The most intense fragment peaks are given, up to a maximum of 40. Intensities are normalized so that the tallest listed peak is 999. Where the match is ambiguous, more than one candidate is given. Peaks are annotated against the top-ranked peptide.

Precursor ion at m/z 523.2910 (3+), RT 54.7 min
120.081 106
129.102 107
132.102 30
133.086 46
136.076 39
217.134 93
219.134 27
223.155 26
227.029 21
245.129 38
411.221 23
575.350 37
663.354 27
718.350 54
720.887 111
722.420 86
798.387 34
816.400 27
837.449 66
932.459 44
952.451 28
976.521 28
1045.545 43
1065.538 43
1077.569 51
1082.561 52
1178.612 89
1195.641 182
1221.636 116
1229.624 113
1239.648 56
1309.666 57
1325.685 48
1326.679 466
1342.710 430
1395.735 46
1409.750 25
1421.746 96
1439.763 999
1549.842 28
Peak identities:
132.102	y1
219.134	y2
575.350	y5
722.420	y6
837.449	y7
1195.641	y10
1342.710	y11
1439.763	y12
976.521	y8-NH3
1077.569	y9-NH3
1178.612	y10-NH3
1325.685	y11-NH3
1421.746	y12-H2O
217.134	int PF-CO
245.129	int PF
718.350	int PFTTRD
120.081	Imm-F
Call: KPFTTRDFSIRSL
Match confidence: near certain
PTMs: none
Formula: C71H114N20O20
Monoisotopic mass: 1566.8518 Da
Matched intensity: 61%
From protein: Signal transducer and activator of transcription 5A (STAT5A, P42229)
Order taken from the database: T4-R6, S9-R11

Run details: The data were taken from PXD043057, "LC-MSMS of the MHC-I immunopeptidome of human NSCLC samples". Sample species: Homo sapiens. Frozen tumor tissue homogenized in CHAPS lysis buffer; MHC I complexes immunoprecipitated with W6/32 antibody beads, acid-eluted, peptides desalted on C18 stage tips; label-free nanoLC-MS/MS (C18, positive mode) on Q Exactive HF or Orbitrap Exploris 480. Conditions of this sample: material: lung tumor tissue; clinical group: non-small cell lung carcinoma; extract: MHC class I immunoprecipitation (W6/32), eluted peptides. Digestion enzyme: none used.